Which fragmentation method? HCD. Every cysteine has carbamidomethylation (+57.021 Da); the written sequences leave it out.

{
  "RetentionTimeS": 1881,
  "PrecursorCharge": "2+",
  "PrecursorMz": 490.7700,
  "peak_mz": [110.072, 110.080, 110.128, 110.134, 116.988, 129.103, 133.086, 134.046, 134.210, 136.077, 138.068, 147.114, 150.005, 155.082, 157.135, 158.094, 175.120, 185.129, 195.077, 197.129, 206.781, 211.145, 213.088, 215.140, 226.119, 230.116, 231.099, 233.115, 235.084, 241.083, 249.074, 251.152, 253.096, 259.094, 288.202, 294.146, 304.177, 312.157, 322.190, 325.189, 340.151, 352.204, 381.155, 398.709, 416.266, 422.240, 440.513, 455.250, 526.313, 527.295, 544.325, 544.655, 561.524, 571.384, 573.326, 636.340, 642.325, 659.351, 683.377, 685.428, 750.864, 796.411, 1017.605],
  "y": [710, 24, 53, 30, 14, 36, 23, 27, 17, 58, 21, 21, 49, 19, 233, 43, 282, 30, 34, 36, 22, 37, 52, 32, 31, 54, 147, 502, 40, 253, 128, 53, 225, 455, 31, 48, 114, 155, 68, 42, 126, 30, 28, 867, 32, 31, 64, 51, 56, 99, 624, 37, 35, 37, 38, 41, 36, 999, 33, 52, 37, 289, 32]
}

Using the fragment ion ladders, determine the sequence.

Taking the precursor at m/z 490.7700 with its charge of 2+, we get a neutral mass of 979.525 Da.

y ladder, starting at 19.018 for water plus a proton, read from the C-terminus:
y1 175.120: +156.102 = R
y2 288.202: +113.082 = L/I
y3 416.266: +128.064 = Q
y4 544.325: +128.059 = Q
y5 659.351: +115.026 = D
y6 796.411: +137.060 = H
Last y ion to MH+: 184.12 = a gap that could be A + L/I

b ladder, read from the N-terminal end, beginning with a proton (1.007):
b2 185.129: +184.122 = a gap that could be A + L/I
b3 322.190: +137.061 = H

These steps get as far as {184.122}HDQQLR, leaving the gaps open. Leu and Ile weigh the same, so both are written L.

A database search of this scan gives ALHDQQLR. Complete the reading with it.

- AL: calculated 184.121, observed 184.122
The peptide's calculated mass is 979.520 Da.

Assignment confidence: 99%
Peak assignments:
- immonium H, 110.07
- a2, 157.14
- y1-NH3, 158.09
- y1, 175.12
- b2, 185.13
- int(LH), 251.15
- int(HD), 253.10
- y2, 288.20
- b3-H2O, 304.18
- b3, 322.19
- int(HDQ), 381.16
- y6(2+), 398.71
- y3, 416.27
- y7(2+), 455.25
- y4-H2O, 526.31
- y4-NH3, 527.30
- y4, 544.33
- y5-NH3, 642.33
- y5, 659.35
- y6, 796.41